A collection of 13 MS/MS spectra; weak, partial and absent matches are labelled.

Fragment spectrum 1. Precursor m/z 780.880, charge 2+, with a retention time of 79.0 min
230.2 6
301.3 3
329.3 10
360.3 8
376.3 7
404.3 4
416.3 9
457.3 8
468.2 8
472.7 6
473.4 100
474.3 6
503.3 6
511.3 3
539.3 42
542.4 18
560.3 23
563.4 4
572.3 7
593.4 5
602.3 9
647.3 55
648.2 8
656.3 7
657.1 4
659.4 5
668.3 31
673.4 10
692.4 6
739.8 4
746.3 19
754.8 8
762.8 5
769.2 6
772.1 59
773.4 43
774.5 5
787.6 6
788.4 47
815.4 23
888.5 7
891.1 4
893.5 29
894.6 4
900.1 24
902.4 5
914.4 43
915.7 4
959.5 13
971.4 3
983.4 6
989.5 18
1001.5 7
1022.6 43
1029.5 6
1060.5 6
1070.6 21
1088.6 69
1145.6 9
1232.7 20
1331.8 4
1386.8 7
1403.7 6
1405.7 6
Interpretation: (tmt)-SC(triox)AEFVSGSQLR (0.90)
Formula: C61[13C]4H106N17[15N]O24S; Protein: ATP synthase peripheral stalk subunit d, mitochondrial (Atp5pd, Q9DCX2)
Marked peaks: 416.3 y3, 503.3 y4, 560.3 y5, 647.3 y6, 746.3 y7, 893.5 y8, 1022.6 y9, 468.2 b2, 539.3 b3, 668.3 b4, 815.4 b5, 914.4 b6, 1001.5 b7, 1145.6 b9, 1386.8 b11, 542.4 y5-H2O, 983.4 b7-H2O, 511.3 a3, 772.1 precursor-H2O^2+, 648.2 y6 13C, 894.6 y8 13C

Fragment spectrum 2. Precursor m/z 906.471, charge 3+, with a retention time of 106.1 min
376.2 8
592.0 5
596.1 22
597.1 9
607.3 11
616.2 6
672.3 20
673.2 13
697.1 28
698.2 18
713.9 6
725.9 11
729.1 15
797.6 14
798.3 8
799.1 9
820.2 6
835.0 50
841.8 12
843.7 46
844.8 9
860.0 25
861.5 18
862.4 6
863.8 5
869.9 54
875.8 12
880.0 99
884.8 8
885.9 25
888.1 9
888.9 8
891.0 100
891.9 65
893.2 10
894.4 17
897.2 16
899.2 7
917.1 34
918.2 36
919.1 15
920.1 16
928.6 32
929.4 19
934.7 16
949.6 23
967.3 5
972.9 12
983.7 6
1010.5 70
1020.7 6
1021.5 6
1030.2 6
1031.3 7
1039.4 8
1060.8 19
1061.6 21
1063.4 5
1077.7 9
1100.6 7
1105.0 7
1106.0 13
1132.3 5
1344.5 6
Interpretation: (tmt)-IQVTEETSLILQTLGYTC(cam)TC(cam)R via the M+2 peak (0.80)
Marked peaks: 596.1 y4, 697.1 y5, 860.0 y6, 917.1 y7, 1030.2 y8, 894.4 y15^2+, 672.3 b10^2+, 729.1 b11^2+, 928.6 b15^2+, 1010.5 b16^2+, 1060.8 b17^2+, 899.2 y7-H2O, 884.8 y15-H2O^2+, 891.0 b14-H2O^2+, 843.7 y14^2+ or b13^2+, 597.1 y4 13C

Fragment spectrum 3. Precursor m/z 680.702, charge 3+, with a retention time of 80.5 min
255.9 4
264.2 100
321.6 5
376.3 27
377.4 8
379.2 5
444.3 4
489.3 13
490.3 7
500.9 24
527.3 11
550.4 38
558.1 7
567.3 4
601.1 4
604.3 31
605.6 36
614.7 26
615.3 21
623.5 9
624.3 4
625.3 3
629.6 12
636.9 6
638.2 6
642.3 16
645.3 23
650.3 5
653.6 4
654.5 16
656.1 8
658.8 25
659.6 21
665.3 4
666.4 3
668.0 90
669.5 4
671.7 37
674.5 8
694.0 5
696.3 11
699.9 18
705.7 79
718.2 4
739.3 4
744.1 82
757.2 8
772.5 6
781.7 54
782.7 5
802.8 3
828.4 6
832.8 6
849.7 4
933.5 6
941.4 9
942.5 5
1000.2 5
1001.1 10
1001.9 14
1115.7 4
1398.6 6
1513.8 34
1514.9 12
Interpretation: (tmt)-ILAN(deam)GEIVQDDDPRVR (0.50)
Marked peaks: 379.2 y6^2+, 500.9 y8^2+, 550.4 y9^2+, 671.7 y11^2+, 849.7 y15^2+, 828.4 b6, 941.4 b7, 933.5 b15^2+, 264.2 y4^2+ or b3^2+, 527.3 y4 or b3, 699.9 y12^2+ or b11^2+, 1513.8 y13 or b12, 942.5 b7 13C

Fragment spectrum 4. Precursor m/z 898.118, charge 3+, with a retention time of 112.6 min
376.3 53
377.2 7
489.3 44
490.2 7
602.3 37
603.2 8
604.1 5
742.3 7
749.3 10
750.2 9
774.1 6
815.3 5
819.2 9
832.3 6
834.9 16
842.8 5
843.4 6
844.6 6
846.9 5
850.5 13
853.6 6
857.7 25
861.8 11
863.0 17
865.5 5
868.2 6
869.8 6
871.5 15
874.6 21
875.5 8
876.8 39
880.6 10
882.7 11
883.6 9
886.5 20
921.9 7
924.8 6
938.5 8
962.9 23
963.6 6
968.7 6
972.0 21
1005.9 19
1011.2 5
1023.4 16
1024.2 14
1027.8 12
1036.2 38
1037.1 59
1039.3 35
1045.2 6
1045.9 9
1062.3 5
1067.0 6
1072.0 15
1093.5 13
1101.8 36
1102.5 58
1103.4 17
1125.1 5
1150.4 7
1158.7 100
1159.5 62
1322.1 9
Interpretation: (tmt)-LC(cam)FDGSNPSNC(cam)SC(cam)LTFLIK(tmt) via the M+1 peak (0.90)
Formula: C111[13C]8H189N27[15N]2O35S3; Protein: Guanylate cyclase soluble subunit alpha-2 (Gucy1a2, F8VQK3)
Marked peaks: 376.3 y1, 489.3 y2, 602.3 y3, 749.3 y4, 850.5 y5, 963.6 y6, 834.9 y12^2+, 1023.4 b7, 972.0 b15^2+, 1045.9 b16^2+, 1101.8 b17^2+, 1158.7 b18^2+, 962.9 b15-H2O^2+, 377.2 y1 13C, 490.2 y2 13C, 603.2 y3 13C

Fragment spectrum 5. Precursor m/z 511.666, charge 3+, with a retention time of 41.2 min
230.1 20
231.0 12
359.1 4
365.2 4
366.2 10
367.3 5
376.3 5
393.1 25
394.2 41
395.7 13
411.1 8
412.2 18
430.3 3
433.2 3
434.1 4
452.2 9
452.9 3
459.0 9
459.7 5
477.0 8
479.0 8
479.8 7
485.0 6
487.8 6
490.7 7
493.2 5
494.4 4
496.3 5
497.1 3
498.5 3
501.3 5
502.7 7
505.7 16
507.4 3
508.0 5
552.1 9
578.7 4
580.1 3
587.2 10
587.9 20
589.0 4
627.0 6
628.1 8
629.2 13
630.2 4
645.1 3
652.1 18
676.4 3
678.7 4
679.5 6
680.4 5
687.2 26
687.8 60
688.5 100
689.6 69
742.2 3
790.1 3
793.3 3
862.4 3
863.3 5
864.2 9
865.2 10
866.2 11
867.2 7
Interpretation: (tmt)-EAAQLGK(tmt)K(tmt) via the M+1 peak (0.90)
Formula: C60[13C]12H125N14[15N]3O18; Protein: Thioredoxin reductase 2, mitochondrial (Txnrd2, Q9JLT4)
Marked peaks: 376.3 y1, 452.2 y4^2+, 552.1 y6^2+, 587.9 y7^2+, 359.1 b1, 430.3 b2, 501.3 b3, 629.2 b4, 412.2 b2-H2O, 505.7 precursor-H2O^3+, 630.2 b4 13C

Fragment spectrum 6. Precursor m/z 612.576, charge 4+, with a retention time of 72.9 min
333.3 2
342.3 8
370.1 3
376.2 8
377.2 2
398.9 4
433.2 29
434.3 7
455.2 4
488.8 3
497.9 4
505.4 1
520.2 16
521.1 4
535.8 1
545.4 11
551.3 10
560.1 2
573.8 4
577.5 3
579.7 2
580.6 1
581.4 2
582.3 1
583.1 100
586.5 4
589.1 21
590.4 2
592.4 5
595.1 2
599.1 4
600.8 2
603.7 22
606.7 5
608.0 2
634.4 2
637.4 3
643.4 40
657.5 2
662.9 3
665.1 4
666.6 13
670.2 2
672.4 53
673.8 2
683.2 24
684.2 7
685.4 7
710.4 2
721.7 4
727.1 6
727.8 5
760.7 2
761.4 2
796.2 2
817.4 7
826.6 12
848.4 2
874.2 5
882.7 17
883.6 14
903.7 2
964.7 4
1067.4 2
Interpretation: (tmt)-AHSVN(deam)GITEEANPTIYSGK(tmt) (0.85)
Formula: C101[13C]8H173N25[15N]2O36; Protein: Cold shock domain-containing protein E1 (Csde1, Q91W50)
Marked peaks: 376.2 y1, 433.2 y2, 520.2 y3, 683.2 y4, 370.1 b5^2+, 670.2 b11^2+, 882.7 b15^2+, 826.6 y13^2+ or b14^2+, 377.2 y1 13C, 434.3 y2 13C, 521.1 y3 13C, 684.2 y4 13C

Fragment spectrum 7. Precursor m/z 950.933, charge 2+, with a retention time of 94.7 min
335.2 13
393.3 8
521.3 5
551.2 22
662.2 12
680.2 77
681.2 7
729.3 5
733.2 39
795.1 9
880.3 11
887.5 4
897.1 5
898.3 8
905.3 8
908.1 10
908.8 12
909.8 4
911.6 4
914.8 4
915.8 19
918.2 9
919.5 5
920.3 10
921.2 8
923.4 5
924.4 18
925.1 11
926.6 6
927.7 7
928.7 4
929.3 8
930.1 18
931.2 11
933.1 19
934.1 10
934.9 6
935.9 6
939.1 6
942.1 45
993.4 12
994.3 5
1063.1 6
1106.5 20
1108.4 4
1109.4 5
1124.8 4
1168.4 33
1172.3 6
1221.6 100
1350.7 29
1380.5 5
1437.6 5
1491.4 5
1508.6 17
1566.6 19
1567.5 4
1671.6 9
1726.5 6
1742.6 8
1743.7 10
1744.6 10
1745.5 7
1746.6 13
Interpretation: (tmt)-YQD(-h2o)DFLLDESEC(cam)R (0.45); or (tmt)-YQDD(-h2o)FLLDESEC(cam)R (0.45)
Protein: Serine/threonine-protein kinase DCLK1 (Dclk1, Q9JLM8)
Marked peaks for the leading candidate: 335.2 y2, 551.2 y4, 680.2 y5, 795.1 y6, 908.1 y7, 1168.4 y9, 1380.5 y11, 1508.6 y12, 393.3 b1, 521.3 b2, 733.2 b4, 880.3 b5, 993.4 b6, 1106.5 b7, 1221.6 b8, 1350.7 b9, 1437.6 b10, 1566.6 b11, 1726.5 b12, 662.2 y5-H2O, 1491.4 y12-NH3, 942.1 precursor-H2O^2+, 681.2 y5 13C, 994.3 b6 13C, 1567.5 b11 13C

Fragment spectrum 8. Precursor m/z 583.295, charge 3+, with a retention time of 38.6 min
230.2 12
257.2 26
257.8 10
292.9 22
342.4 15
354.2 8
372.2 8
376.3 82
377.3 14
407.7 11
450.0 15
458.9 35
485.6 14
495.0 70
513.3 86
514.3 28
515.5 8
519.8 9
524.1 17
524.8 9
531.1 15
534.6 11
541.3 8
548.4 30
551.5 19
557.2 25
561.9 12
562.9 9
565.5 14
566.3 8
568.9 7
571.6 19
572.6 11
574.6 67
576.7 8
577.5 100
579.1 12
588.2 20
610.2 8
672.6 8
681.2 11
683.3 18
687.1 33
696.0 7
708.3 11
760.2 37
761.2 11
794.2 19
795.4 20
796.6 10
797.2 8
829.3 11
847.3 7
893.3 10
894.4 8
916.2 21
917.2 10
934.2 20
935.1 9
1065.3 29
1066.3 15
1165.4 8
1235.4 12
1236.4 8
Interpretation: (tmt)-ENN(deam)GDSSMVAHK(tmt) (0.80); or (tmt)-EN(deam)NGDSSMVAHK(tmt) (0.15)
Protein: Protein phosphatase 1E (Ppm1e, Q80TL0)
Marked peaks for the leading candidate: 376.3 y1, 513.3 y2, 257.2 y2^2+, 292.9 y3^2+, 683.3 y4, 342.4 y4^2+, 407.7 y5^2+, 495.0 y7^2+, 588.2 b3, 760.2 b5, 847.3 b6, 934.2 b7, 1065.3 b8, 1235.4 b10, 687.1 b11^2+, 916.2 b7-H2O, 458.9 b7-H2O^2+, 524.1 b8-H2O^2+, 577.5 precursor-H2O^3+, 377.3 y1 13C, 514.3 y2 13C, 761.2 b5 13C, 917.2 b7-H2O 13C, 935.1 b7 13C, 1066.3 b8 13C, 1236.4 b10 13C

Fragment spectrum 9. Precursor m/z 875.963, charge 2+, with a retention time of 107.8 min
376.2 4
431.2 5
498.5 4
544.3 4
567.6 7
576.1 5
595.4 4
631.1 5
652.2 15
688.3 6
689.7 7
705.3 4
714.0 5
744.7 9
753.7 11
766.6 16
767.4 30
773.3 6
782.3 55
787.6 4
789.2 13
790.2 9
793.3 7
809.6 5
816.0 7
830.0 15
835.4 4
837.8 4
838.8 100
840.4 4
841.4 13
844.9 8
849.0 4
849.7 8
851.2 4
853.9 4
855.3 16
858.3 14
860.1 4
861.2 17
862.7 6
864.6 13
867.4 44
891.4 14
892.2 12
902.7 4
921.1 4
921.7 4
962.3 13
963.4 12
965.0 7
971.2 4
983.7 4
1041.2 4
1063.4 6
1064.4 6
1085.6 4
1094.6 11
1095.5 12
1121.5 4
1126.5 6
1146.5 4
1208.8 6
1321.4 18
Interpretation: (tmt)-QAFTDVATGSLGQGLG (0.90)
Formula: C73[13C]4H124N19[15N]O26; Protein: Transketolase (Tkt, P40142)
Marked peaks: 431.2 y5, 544.3 y6, 631.1 y7, 688.3 y8, 789.2 y9, 576.1 b3, 891.4 b6, 962.3 b7, 1063.4 b8, 790.2 y9 13C

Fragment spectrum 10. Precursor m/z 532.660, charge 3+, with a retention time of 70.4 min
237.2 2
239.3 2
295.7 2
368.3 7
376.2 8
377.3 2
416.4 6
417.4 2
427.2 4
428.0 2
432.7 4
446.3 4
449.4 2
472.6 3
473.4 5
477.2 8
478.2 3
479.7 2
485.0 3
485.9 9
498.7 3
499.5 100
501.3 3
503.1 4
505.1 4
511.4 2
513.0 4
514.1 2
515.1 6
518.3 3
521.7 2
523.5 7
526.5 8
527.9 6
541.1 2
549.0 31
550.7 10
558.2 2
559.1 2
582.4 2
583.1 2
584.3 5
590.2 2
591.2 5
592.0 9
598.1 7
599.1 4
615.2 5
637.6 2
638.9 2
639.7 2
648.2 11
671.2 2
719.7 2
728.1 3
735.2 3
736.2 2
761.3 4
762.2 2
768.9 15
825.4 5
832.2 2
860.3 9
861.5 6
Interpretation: (tmt)-TLFIGVHVPLGGR via the M+1 peak (0.95)
Formula: C72[13C]4H124N19[15N]O17; Protein: Sodium-driven chloride bicarbonate exchanger (Slc4a10, Q5DTL9)
Marked peaks: 598.1 y6, 735.2 y7, 446.3 y9^2+, 591.2 b3, 761.3 b5, 860.3 b6, 499.5 b7^2+, 549.0 b8^2+, 526.5 precursor-H2O^3+, 736.2 y7 13C, 762.2 b5 13C

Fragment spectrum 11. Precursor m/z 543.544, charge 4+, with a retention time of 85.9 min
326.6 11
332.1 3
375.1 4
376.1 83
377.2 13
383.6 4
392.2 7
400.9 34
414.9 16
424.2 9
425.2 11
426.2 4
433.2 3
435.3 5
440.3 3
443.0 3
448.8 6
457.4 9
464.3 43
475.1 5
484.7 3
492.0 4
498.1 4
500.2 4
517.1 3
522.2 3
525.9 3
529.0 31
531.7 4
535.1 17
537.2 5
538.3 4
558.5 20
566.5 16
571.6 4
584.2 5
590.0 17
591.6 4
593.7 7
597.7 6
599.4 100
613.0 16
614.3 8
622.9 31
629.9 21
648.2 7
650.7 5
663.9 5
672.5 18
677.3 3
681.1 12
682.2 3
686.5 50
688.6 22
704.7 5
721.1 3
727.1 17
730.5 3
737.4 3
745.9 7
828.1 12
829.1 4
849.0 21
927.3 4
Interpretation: (tmt)-NSSYFVEW(ox)IPNNVK(tmt) (0.90)
Formula: C95[13C]8H153N21[15N]2O28
Marked peaks: 376.1 y1, 475.1 y2, 400.9 y5^2+, 558.5 y7^2+, 622.9 y8^2+, 672.5 y9^2+, 681.1 b4, 828.1 b5, 927.3 b6, 464.3 b6^2+, 529.0 b7^2+, 629.9 b8^2+, 686.5 b9^2+, 849.0 b12^2+, 377.2 y1 13C, 682.2 b4 13C, 829.1 b5 13C

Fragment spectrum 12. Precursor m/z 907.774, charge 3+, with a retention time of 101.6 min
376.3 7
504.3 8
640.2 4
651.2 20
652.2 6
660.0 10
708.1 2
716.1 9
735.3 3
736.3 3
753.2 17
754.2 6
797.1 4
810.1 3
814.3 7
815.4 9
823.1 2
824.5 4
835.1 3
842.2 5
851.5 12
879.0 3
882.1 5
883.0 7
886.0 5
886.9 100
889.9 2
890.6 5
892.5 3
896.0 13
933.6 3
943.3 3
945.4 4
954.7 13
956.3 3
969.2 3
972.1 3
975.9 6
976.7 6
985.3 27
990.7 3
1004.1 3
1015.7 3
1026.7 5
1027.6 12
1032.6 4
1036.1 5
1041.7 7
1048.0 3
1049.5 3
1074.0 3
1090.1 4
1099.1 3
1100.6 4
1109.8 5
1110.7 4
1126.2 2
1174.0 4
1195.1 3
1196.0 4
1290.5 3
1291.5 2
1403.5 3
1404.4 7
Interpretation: LSNPLDIC(cam)YDVLC(cam)ENTYFQK(tmt) (0.99)
Formula: C118[13C]4H186N27[15N]O38S2; Protein: WD repeat-containing protein 11 (Wdr11, Q8K1X1)
Marked peaks: 504.3 y2, 651.2 y3, 814.3 y4, 660.0 y8^2+, 716.1 y9^2+, 985.3 y13^2+, 1099.1 y15^2+, 640.2 b6, 753.2 b7, 1290.5 b11, 1403.5 b12, 954.7 b16^2+, 896.0 y12-H2O^2+, 735.3 b7-H2O, 736.3 b7-NH3, 652.2 y3 13C, 754.2 b7 13C, 1291.5 b11 13C

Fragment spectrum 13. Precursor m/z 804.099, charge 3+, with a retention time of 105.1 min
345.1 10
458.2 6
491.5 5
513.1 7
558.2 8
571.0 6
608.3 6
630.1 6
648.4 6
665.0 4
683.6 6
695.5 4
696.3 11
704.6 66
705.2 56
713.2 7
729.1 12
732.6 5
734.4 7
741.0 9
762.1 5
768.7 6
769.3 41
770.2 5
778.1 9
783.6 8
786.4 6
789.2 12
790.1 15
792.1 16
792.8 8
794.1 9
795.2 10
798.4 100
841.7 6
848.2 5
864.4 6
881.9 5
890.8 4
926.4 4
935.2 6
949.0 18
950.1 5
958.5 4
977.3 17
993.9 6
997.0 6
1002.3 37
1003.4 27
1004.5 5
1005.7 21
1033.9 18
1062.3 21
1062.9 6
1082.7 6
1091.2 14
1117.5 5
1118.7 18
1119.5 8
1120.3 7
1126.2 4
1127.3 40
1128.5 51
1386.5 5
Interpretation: (tmt)-DLTAVSNNAGVDNFGLGLLLR with a sodium ion in place of a proton (+21.982 Da) (unlocalised) (0.90)
Protein: Succinyl-CoA:3-ketoacid coenzyme A transferase 1, mitochondrial (Oxct1, Q9D0K2)
Marked peaks: 571.0 y5, 1002.3 y9, 648.4 y12^2+, 683.6 y13^2+, 890.8 y17^2+, 926.4 y18^2+, 977.3 y19^2+, 1033.9 y20^2+, 345.1 b1, 458.2 b2, 630.1 b4, 729.1 b5, 558.2 b9^2+, 704.6 b12^2+, 949.0 b17^2+, 1005.7 b18^2+, 1062.3 b19^2+, 1118.7 b20^2+, 741.0 y14^2+ or y7, 789.2 y15-NH3^2+ or y15-H2O^2+, 1003.4 y9 13C

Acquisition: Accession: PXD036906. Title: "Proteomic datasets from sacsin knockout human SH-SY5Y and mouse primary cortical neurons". The sample was sourced from Mus musculus. The proteins underwent trypsin digestion. Peptides were fragmented with CID. Fragment masses are of low resolution, good to about 0.5 m/z.